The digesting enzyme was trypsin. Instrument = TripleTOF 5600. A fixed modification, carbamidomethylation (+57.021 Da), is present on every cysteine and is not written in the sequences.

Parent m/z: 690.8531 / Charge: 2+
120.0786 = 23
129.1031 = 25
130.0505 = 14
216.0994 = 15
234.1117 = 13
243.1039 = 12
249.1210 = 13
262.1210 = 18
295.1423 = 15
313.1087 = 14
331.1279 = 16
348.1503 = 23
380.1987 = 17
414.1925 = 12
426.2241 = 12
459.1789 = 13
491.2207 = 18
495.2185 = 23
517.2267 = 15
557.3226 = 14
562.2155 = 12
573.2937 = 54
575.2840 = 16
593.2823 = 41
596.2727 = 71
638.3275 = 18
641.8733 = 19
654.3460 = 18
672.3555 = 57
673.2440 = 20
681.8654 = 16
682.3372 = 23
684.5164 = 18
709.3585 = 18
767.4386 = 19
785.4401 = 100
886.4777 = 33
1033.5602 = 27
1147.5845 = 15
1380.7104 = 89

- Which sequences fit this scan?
  #1 DSKLEVITFNQS (confidence 99%)

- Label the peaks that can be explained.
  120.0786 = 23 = Imm-F
129.1031 = 25 = unknown
130.0505 = 14 = unknown
216.0994 = 15 = y2-H2O
234.1117 = 13 = y2
243.1039 = 12 = unknown
249.1210 = 13 = int(TF)
262.1210 = 18 = int(FN)
295.1423 = 15 = unknown
313.1087 = 14 = unknown
331.1279 = 16 = y3-NH3
348.1503 = 23 = y3
380.1987 = 17 = unknown
414.1925 = 12 = unknown
426.2241 = 12 = unknown
459.1789 = 13 = unknown
491.2207 = 18 = int(TFNQ)
495.2185 = 23 = y4
517.2267 = 15 = unknown
557.3226 = 14 = unknown
562.2155 = 12 = unknown
573.2937 = 54 = b5
575.2840 = 16 = unknown
593.2823 = 41 = unknown
596.2727 = 71 = y5
638.3275 = 18 = b11^2
641.8733 = 19 = unknown
654.3460 = 18 = b6-H2O
672.3555 = 57 = b6
673.2440 = 20 = unknown
681.8654 = 16 = unknown
682.3372 = 23 = precursor-NH3^2
684.5164 = 18 = unknown
709.3585 = 18 = y6
767.4386 = 19 = b7-H2O
785.4401 = 100 = b7
886.4777 = 33 = b8
1033.5602 = 27 = b9
1147.5845 = 15 = b10
1380.7104 = 89 = unknown

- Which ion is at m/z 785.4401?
  Identity of m/z 785.4401: b7 - the first 7 residues (DSKLEVI), charge 1+.